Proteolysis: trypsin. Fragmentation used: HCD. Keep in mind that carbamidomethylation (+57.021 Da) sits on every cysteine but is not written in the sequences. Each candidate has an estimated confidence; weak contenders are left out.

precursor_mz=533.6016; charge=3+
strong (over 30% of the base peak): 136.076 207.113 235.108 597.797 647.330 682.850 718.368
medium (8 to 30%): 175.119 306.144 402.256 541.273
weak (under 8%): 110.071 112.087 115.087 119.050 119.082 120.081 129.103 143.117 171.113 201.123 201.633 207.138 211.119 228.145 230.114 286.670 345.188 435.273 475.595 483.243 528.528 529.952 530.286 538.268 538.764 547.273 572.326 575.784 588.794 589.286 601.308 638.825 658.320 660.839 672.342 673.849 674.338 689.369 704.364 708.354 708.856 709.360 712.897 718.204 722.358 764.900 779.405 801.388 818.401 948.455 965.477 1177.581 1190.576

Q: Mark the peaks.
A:
| m/z | ion |
|---|---|
| 682.850 | y(12)^2 |
| 136.076 | imm Y |
| 718.368 | y(13)^2 |
| 597.797 | y(10)^2 |
| 207.113 | a(2) |
| 235.108 | b(2) |
| 647.330 | y(11)^2 |
| 175.119 | y(1) |
| 306.144 | b(3) |
| 402.256 | y(3) |
| 143.117 | int(AV-CO) |
| 547.273 | y(9)^2 |
| 483.243 | y(8)^2 |
| 230.114 | int(TQ) |
| 948.455 | y(8)-NH3 |
| 171.113 | int(AV) |
| 672.342 | y(6)-NH3 |
| 801.388 | y(7)-NH3 |
| 345.188 | y(6)^2 |
| 201.633 | y(3)^2 |
| 965.477 | y(8) |
| 673.849 | y(12)-H2O^2 |
| 538.764 | y(9)-NH3^2 |
| 538.268 | y(9)-H2O^2 |
| 674.338 | y(12)-NH3^2 |
| 689.369 | y(6) |
| 120.081 | imm F |
| 228.145 | int(AR) |
| 588.794 | y(10)-H2O^2 |
| 112.087 | imm R-NH3 |
| 709.360 | y(13)-H2O^2 |
| 601.308 | y(5)-NH3 |
| 201.123 | int(VT) |
| 589.286 | y(10)-NH3^2 |

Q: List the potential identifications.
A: YAAVTQFEATDARR
Match probability: 0.99

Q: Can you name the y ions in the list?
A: y1, y3, y6, y8, y9, y10, y11, y12 and y13.